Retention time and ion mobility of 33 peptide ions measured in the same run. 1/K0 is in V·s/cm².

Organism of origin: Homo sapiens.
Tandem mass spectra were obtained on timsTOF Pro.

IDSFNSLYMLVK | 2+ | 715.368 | 83.4 min | 0.995
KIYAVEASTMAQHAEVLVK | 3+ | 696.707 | 54.8 min | 1.009
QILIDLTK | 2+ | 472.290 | 56.8 min | 0.846
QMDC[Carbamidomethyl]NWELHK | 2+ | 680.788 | 34.0 min | 0.942
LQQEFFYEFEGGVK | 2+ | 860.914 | 74.6 min | 1.093
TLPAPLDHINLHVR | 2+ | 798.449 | 60.2 min | 1.094
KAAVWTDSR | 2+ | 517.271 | 17.4 min | 0.861
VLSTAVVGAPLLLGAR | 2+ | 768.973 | 80.8 min | 1.043
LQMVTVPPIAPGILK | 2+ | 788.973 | 86.5 min | 1.055
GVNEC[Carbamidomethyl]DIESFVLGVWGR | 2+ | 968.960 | 102.9 min | 1.124
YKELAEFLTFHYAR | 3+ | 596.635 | 66.4 min | 0.910
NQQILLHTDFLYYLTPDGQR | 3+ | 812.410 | 89.0 min | 1.014
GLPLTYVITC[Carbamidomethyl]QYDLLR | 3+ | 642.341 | 97.1 min | 0.832
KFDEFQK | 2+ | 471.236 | 21.9 min | 0.810
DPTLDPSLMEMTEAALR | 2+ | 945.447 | 95.0 min | 1.132
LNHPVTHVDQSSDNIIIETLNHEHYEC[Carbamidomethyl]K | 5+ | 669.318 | 55.1 min | 0.918
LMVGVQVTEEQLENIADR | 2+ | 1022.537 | 81.2 min | 1.202
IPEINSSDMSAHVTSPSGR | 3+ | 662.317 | 46.2 min | 0.911
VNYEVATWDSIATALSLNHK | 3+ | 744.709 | 92.9 min | 0.990
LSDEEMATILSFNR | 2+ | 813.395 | 78.7 min | 1.060
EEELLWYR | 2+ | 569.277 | 60.6 min | 0.890
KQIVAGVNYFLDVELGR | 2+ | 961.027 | 79.9 min | 1.183
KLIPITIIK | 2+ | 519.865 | 56.1 min | 0.885
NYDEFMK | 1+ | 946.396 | 38.0 min | 1.192
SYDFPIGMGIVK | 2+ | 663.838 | 77.4 min | 0.962
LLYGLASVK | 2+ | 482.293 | 54.4 min | 0.842
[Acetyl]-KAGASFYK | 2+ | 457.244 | 15.7 min | 0.797
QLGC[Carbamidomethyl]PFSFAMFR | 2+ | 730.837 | 85.6 min | 0.998
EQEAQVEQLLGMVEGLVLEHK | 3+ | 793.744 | 108.4 min | 1.027
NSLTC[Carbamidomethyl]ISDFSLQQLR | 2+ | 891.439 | 77.5 min | 1.100
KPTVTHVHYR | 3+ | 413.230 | 2.6 min | 0.761
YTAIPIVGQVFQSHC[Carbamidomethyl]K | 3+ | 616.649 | 71.3 min | 0.947
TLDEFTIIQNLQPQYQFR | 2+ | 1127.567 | 93.5 min | 1.222